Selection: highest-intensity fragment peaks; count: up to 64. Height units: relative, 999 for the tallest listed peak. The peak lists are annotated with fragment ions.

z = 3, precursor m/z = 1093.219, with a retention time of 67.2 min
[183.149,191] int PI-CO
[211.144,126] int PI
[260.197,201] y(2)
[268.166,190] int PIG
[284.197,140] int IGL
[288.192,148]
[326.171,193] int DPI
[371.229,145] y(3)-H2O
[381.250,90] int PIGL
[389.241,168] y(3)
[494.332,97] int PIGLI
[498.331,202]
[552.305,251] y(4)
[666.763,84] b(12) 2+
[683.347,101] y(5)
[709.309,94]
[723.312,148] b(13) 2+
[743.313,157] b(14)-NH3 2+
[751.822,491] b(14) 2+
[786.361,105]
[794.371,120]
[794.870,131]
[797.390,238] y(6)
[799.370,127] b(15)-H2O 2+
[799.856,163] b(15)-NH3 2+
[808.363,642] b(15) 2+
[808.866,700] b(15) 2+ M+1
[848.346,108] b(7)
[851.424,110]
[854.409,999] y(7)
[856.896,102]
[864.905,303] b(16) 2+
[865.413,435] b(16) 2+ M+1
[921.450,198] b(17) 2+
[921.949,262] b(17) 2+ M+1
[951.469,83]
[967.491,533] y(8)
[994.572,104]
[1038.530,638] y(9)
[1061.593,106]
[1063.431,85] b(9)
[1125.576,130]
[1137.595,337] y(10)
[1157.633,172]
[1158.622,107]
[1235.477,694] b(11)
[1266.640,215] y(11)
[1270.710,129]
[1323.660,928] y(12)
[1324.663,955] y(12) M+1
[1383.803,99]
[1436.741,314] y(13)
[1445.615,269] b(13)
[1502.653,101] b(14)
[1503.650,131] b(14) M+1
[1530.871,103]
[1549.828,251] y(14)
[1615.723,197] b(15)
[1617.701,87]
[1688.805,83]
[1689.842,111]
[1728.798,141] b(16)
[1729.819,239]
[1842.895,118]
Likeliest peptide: SANYC[+71.0371]HTSQGDPIGLILLGEVALGNMYELK
Confidence: 65%
Neutral mass: 3276.635 Da

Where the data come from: The sample is from Homo sapiens. Recorded for this sample: strain: HEK-293T; material: cells; genotype: Flag-CDK4 overexpression; treatment: anti-Flag immunoprecipitation; time: 48 h after transfection; extract: Flag M2-agarose pull-down, SDS-PAGE. The peptides come from proteins digested with trypsin. The peptide ions were fragmented by HCD; the mass spectrometer was Orbitrap Fusion Lumos.